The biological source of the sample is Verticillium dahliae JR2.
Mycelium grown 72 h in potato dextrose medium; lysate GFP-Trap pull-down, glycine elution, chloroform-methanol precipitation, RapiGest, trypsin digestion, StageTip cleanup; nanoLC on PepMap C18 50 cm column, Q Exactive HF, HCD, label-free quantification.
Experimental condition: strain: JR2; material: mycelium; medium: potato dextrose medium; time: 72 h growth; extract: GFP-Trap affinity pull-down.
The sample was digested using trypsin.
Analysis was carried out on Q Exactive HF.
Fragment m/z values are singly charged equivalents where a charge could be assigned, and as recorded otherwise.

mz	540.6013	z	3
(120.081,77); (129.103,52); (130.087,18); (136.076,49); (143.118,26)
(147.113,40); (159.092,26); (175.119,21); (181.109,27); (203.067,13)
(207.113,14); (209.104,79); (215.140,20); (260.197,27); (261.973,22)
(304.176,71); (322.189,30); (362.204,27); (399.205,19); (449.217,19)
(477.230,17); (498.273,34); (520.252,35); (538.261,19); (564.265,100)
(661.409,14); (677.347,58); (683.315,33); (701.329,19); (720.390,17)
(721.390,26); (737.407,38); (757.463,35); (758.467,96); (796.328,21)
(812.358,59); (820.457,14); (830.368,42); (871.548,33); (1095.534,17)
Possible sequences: {"EISHAYEILSDSQK": "confident, 99%"}
Calculated monoisotopic mass: 1618.7839 Da | Precursor error: -1.1 ppm | Matched intensity: 43% | Bond coverage: 8 of 13 | Source protein: Mitochondrial protein import protein MAS5 (BJF96_g2164, A0A2J8DVJ7) | Position in protein: 50-63 | Taxon: Verticillium dahliae | Precursor neutral mass: 1618.782 Da | Residues the ladder does not order: E1-A5, S12-Q13
Ions assigned: y5+ = 564.265 | b7-H2O+ = 812.358 | y6+ = 677.347 | y1-H2O+ = 129.103 | imm Y = 136.076 | b7+ = 830.368 | y1+ = 147.113 | b5-H2O+ = 520.252 | b6-H2O+ = 683.315 | y3+ = 362.204 | a2+ = 215.140 | b4-H2O+ = 449.217 | b5+ = 538.261 | b6+ = 701.329 | y1-NH3+ = 130.087 | y4+ = 477.230